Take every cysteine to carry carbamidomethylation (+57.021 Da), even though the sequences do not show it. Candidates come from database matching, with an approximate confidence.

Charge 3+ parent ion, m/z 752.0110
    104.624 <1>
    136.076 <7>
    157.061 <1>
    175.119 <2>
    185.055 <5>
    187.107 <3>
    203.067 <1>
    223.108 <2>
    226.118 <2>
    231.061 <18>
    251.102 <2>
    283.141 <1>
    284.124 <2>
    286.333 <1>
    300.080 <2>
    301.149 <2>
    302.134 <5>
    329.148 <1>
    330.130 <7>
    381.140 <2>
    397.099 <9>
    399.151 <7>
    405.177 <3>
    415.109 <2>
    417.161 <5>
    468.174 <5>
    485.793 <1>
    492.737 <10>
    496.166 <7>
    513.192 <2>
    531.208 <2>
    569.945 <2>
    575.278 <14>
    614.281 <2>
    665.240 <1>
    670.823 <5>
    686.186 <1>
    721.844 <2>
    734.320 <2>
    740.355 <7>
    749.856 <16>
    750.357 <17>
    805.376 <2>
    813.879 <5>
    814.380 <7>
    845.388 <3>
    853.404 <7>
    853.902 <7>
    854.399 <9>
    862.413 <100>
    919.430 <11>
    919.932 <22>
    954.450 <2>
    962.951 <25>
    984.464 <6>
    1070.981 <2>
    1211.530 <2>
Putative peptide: N[Deamidated]DVSNPQGTLQDGTSRFTCR (prob. 99%)
Explained intensity: 77%
From protein: Alcohol dehydrogenase 1A (ADH1A, P07327)
Location: 115-134
Protein's organism: Homo sapiens
Peak assignments: y(1) at 175.119, y(8) at 984.464, y(8)++ at 492.737, y(10)++ at 614.281, y(11)++ at 670.823, y(13)++ at 749.856, y(14)++ at 813.879, y(15)++ at 862.413, y(16)++ at 919.430, y(17)++ at 962.951, b(2) at 231.061, b(3) at 330.130, b(4) at 417.161, b(5) at 531.208, y(14)-NH3++ at 805.376, y(15)-H2O++ at 853.404, y(15)-NH3++ at 853.902, b(4)-H2O at 399.151, b(5)-H2O at 513.192, a(2) at 203.067, a(3) at 302.134, int. VS at 187.107, int. PQ at 226.118, int. PQG at 283.141, int. VSN at 301.149, y(13)++ M+1 at 750.357, y(14)++ M+1 at 814.380, y(15)-NH3++ M+1 at 854.399, y(16)++ M+1 at 919.932

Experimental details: Derived from Homo sapiens. Sample details: method: Q Exactive, LC-MS/MS. Proteolytic enzyme: trypsin. Fragmentation: HCD.